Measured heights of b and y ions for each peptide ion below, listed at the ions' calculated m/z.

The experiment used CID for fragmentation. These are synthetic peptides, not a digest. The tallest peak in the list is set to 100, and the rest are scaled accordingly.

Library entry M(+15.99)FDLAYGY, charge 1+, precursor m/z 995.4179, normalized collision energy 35
> 295.111 <2.0> b2
> 402.166 <2.0> y3
> 410.138 <10.0> b3
> 473.203 <1.0> y4
> 523.222 <12.0> b4
> 586.287 <3.0> y5
> 594.259 <46.0> b5
> 701.314 <7.0> y6
> 757.323 <100.0> b6
> 814.344 <54.0> b7
> 848.383 <3.0> y7

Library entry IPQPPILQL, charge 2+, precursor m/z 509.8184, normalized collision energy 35
> 260.160 <22.6> y2
> 339.203 <11.3> b3
> 373.245 <29.0> y3
> 436.255 <12.9> b4
> 486.329 <11.3> y4
> 533.308 <1.6> b5
> 646.392 <100.0> b6
> 680.434 <14.5> y6
> 759.476 <83.9> b7
> 887.535 <96.7> b8

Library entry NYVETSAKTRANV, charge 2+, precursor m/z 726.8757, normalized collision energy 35
> 278.114 <24.7> b2
> 377.182 <53.6> b3
> 423.743 <6.2> y8^2+
> 459.267 <15.5> y4
> 474.267 <16.5> y9^2+
> 506.225 <14.4> b4
> 538.788 <24.7> y10^2+
> 560.315 <43.3> y5
> 575.796 <25.8> b10^2+
> 588.323 <81.4> y11^2+
> 607.272 <10.3> b5
> 611.315 <18.6> b11^2+
> 668.336 <68.0> b12^2+
> 669.854 <30.9> y12^2+
> 688.410 <40.2> y6
> 694.304 <11.3> b6
> 759.447 <43.3> y7
> 765.341 <3.1> b7
> 846.479 <56.7> y8
> 947.527 <81.4> y9
> 994.484 <6.2> b9
> 1076.569 <100.0> y10
> 1150.585 <5.2> b10
> 1175.638 <24.7> y11
> 1221.622 <4.1> b11

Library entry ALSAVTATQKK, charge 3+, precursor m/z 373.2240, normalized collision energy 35
> 185.128 <12.0> b2
> 338.703 <2.0> y6^2+
> 388.237 <3.0> y7^2+
> 423.756 <3.0> y8^2+
> 467.272 <100.0> y9^2+
> 523.814 <5.0> y10^2+

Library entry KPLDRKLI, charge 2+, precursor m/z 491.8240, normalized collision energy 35
> 226.155 <8.3> b2
> 245.186 <6.2> y2
> 339.239 <2.1> b3
> 369.735 <8.3> b6^2+
> 373.281 <4.2> y3
> 379.250 <6.2> y6^2+
> 426.277 <41.7> b7^2+
> 427.777 <100.0> y7^2+
> 454.266 <14.6> b4
> 529.382 <16.7> y4
> 610.367 <8.3> b5
> 644.409 <12.5> y5
> 738.462 <10.4> b6
> 757.493 <20.8> y6
> 851.546 <6.2> b7
> 854.546 <70.8> y7

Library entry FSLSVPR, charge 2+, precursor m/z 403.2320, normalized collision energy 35
> 235.108 <48.0> b2
> 272.172 <19.0> y2
> 286.182 <10.0> y5^2+
> 329.698 <37.0> y6^2+
> 348.192 <5.0> b3
> 371.240 <20.0> y3
> 435.224 <8.0> b4
> 458.272 <66.0> y4
> 534.292 <4.0> b5
> 571.356 <100.0> y5
> 658.388 <16.0> y6

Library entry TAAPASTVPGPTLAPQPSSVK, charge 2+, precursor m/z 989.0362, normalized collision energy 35
> 412.219 <2.0> b5
> 517.298 <3.0> y5
> 600.299 <3.0> b7
> 645.357 <2.0> y6
> 699.367 <15.0> b8
> 742.409 <9.0> y7
> 813.446 <7.0> y8
> 867.475 <17.0> y18^2+
> 902.994 <2.0> y19^2+
> 950.494 <2.0> b11
> 1124.631 <4.0> y11
> 1164.626 <5.0> b13
> 1181.652 <1.0> y12
> 1235.663 <4.0> b14
> 1278.705 <100.0> y13
> 1377.774 <5.0> y14
> 1460.774 <2.0> b16
> 1478.821 <2.0> y15
> 1565.853 <2.0> y16

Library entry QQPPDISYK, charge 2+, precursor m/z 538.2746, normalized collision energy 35
> 257.124 <6.0> b2
> 310.176 <3.0> y2
> 397.208 <8.0> y3
> 410.216 <100.0> y7^2+
> 510.292 <7.0> y4
> 566.257 <1.0> b5
> 625.319 <2.0> y5
> 722.372 <9.0> y6
> 819.425 <44.0> y7

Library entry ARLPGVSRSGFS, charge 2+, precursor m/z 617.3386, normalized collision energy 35
> 228.146 <21.0> b2
> 253.118 <5.0> y2
> 297.690 <5.0> b6^2+
> 341.230 <13.0> b3
> 370.190 <2.0> y7^2+
> 397.172 <3.0> y4
> 398.701 <5.0> y8^2+
> 419.256 <23.0> b8^2+
> 438.282 <6.0> b4
> 447.227 <28.0> y9^2+
> 462.772 <6.0> b9^2+
> 491.283 <11.0> b10^2+
> 495.304 <9.0> b5
> 503.769 <8.0> y10^2+
> 553.273 <8.0> y5
> 564.817 <74.0> b11^2+
> 581.820 <10.0> y11^2+
> 594.372 <29.0> b6
> 640.305 <13.0> y6
> 681.404 <10.0> b7
> 739.373 <6.0> y7
> 796.395 <20.0> y8
> 893.448 <100.0> y9
> 981.559 <1.0> b10
> 1006.532 <47.0> y10

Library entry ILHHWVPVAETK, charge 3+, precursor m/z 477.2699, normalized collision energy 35
> 227.175 <2.0> b2
> 248.160 <7.0> y2
> 322.684 <53.0> y6^2+
> 344.190 <5.0> b5^2+
> 372.219 <1.0> y7^2+
> 393.724 <100.0> b6^2+
> 442.250 <2.0> b7^2+
> 448.240 <5.0> y4
> 491.785 <2.0> b8^2+
> 501.293 <1.0> b4
> 527.303 <2.0> b9^2+
> 533.788 <1.0> y9^2+
> 547.309 <3.0> y5
> 591.825 <7.0> b10^2+
> 602.317 <13.0> y10^2+
> 644.361 <72.0> y6
> 658.859 <3.0> y11^2+
> 687.373 <4.0> b5
> 786.441 <23.0> b6

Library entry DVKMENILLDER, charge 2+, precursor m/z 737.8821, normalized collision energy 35
> 304.162 <45.0> y2
> 343.198 <7.0> b3
> 419.188 <11.0> y3
> 472.250 <1.0> b8^2+
> 474.238 <13.0> b4
> 532.273 <16.0> y4
> 603.281 <11.0> b5
> 630.834 <89.0> y10^2+
> 645.357 <28.0> y5
> 680.369 <100.0> y11^2+
> 717.324 <4.0> b6
> 758.441 <9.0> y6
> 830.408 <8.0> b7
> 872.484 <24.0> y7
> 943.492 <7.0> b8
> 1001.526 <42.0> y8
> 1056.576 <15.0> b9
> 1132.567 <60.0> y9
> 1171.603 <42.0> b10
> 1260.662 <4.0> y10
> 1300.645 <8.0> b11

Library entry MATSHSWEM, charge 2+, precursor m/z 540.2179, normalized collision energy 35
> 203.085 <8.0> b2
> 279.101 <10.0> y2
> 304.133 <2.0> b3
> 391.165 <2.0> b4
> 401.171 <5.0> b7^2+
> 439.179 <5.0> y7^2+
> 465.692 <57.0> b8^2+
> 474.698 <2.0> y8^2+
> 528.224 <5.0> b5
> 552.212 <2.0> y4
> 615.255 <4.0> b6
> 689.271 <2.0> y5
> 776.303 <5.0> y6
> 801.335 <37.0> b7
> 877.351 <29.0> y7
> 930.377 <100.0> b8
> 948.388 <9.0> y8

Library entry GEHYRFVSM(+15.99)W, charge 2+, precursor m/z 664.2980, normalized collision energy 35
> 205.097 <3.0> y1
> 324.130 <10.0> b3
> 352.133 <11.0> y2
> 421.205 <2.0> y6^2+
> 439.165 <24.0> y3
> 445.219 <8.0> b7^2+
> 487.194 <8.0> b4
> 488.735 <11.0> b8^2+
> 538.233 <5.0> y4
> 562.253 <97.0> b9^2+
> 571.266 <100.0> y8^2+
> 635.787 <2.0> y9^2+
> 643.295 <18.0> b5
> 685.301 <7.0> y5
> 790.363 <10.0> b6
> 841.403 <18.0> y6
> 889.432 <95.0> b7
> 976.464 <16.0> b8
> 1004.466 <25.0> y7
> 1123.499 <8.0> b9
> 1141.525 <3.0> y8